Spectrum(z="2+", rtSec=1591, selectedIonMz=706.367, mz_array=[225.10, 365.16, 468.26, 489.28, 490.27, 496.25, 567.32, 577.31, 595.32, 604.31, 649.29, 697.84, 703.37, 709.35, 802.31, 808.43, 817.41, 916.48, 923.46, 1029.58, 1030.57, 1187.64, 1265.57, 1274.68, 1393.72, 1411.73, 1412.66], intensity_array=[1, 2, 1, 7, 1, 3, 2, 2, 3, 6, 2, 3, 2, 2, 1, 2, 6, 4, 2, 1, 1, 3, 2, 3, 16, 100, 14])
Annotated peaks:
489.28 → y5
604.31 → y6 +N[Deamidated]
703.37 → y7 +V
817.41 → y8 +N
916.48 → y9 +V
1029.58 → y10 +L
1187.64 → y12 +SA
1274.68 → y13 +S
225.10 → b2 +HS
496.25 → b5 +SAL
595.32 → b6 +V
709.35 → b7 +N
808.43 → b8 +V
923.46 → b9 +N[Deamidated]
365.16 → b4-H2O
577.31 → b6-H2O
468.26 → a5
567.32 → a6
697.84 → precursor-NH3^2
1411.73 → precursor
1030.57 → y10 iso1
Candidate sequences: {"HSSALVNVN[Deamidated]GSIGR": "secure, 99%"}
PTMs: deamidation on N9
Chemical formula: C58H98N20O21
Calculated monoisotopic mass: 1410.7215 Da
Bonds covered: 8 of 13
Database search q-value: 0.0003
Source protein: TonB-dependent outer membrane receptor (CCNA_01738, A0A0H3C848)
Observed mass: 1410.719 Da
Order not fixed by the main ion series: S3-A4, G10-R14

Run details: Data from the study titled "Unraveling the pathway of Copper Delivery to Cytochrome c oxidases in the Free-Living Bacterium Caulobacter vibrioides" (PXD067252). The specimen is from Caulobacter vibrioides NA1000. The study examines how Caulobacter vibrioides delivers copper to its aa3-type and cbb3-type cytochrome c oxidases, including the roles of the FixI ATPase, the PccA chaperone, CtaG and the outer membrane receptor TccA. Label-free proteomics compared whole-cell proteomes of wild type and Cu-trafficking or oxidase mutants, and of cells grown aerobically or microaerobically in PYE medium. The digest was prepared with trypsin. Run on timsTOF Pro.